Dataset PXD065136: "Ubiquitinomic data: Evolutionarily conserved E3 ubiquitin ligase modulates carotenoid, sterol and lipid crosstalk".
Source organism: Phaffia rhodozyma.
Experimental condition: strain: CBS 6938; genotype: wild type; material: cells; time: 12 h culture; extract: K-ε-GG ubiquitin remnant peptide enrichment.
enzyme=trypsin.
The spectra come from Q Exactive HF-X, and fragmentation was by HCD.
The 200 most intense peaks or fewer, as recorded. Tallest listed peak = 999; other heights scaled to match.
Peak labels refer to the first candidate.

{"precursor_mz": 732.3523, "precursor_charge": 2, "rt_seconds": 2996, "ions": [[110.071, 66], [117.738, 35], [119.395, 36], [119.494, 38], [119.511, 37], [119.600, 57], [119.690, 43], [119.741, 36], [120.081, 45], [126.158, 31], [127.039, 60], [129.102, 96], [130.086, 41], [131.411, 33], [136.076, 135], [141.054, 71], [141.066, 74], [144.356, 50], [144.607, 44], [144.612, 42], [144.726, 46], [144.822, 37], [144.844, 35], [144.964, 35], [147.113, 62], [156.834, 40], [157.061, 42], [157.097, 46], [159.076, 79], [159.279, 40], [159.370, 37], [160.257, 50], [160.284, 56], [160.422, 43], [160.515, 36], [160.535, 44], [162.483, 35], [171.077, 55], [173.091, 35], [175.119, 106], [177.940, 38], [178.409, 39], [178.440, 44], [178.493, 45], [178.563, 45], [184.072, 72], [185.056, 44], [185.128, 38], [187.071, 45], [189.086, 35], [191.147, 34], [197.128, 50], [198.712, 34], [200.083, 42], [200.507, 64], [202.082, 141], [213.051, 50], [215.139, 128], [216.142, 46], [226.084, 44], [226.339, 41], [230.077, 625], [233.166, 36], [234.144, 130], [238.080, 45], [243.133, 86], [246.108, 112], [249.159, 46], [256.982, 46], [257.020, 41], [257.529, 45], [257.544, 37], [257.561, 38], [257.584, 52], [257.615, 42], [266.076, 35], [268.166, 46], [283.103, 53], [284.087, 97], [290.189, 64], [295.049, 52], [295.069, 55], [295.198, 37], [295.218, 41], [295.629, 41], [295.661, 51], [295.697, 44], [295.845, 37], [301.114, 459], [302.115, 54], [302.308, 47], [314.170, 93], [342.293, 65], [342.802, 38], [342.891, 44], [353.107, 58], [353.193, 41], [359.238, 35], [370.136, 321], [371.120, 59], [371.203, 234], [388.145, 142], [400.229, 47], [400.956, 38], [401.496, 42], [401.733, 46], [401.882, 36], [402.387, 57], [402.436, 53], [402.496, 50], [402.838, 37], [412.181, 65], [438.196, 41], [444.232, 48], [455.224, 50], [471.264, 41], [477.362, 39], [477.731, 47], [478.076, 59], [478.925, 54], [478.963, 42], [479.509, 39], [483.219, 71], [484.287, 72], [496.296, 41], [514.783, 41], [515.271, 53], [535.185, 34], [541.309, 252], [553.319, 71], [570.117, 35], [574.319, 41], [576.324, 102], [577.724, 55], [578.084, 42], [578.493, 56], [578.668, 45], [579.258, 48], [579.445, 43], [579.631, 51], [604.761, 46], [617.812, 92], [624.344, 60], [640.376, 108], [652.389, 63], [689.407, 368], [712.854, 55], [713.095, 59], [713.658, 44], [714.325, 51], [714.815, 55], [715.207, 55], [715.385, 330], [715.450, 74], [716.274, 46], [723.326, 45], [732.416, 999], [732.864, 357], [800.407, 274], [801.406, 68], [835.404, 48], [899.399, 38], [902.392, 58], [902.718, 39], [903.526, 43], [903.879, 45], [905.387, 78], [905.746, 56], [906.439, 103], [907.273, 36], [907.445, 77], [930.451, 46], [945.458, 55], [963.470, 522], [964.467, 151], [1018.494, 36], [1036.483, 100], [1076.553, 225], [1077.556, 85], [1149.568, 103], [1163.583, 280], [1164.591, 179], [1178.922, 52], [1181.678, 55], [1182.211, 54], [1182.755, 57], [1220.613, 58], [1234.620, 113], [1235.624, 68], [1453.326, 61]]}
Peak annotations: 147.113 y1+ +K, 234.144 y2+ +S, 371.203 y3+ +H, 484.287 y4+ +L, 541.309 y5+ +G, 640.376 y6+ +V, 800.407 y7+ +C(cam), 963.470 y8+ +Y, 1076.553 y9+ +L, 1163.583 y10+ +S, 1234.620 y11+ +A, 617.812 y11++, 230.077 b2+ +ND, 301.114 b3+ +A, 388.145 b4+ +S, 129.102 y1-H2O+, 130.086 y1-NH3+, 353.193 y3-H2O+, 945.458 y8-H2O+, 213.051 b2-NH3+, 283.103 b3-H2O+, 284.087 b3-NH3+, 370.136 b4-H2O+, 371.120 b4-NH3+, 483.219 b5-H2O+, 905.387 b8-H2O+, 202.082 a2+, 141.066 AS-H2O internal, 157.097 VG internal, 159.076 AS internal, 187.071 DA internal, 110.071 immonium H, 136.076 immonium Y, 302.115 b3+ isotope, 801.406 y7+ isotope, 964.467 y8+ isotope, 1077.556 y9+ isotope, 1164.591 y10+ isotope, 1235.624 y11+ isotope
Leading candidate: NDASLYC(cam)VGLHSK (firm)
Modified residues: carbamidomethylation on C7
Formula: C62H98N18O21S
Calculated mass: 1462.6875 Da
Cleavages seen: 11 of 12
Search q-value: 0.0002
Observed mass: 1462.690 Da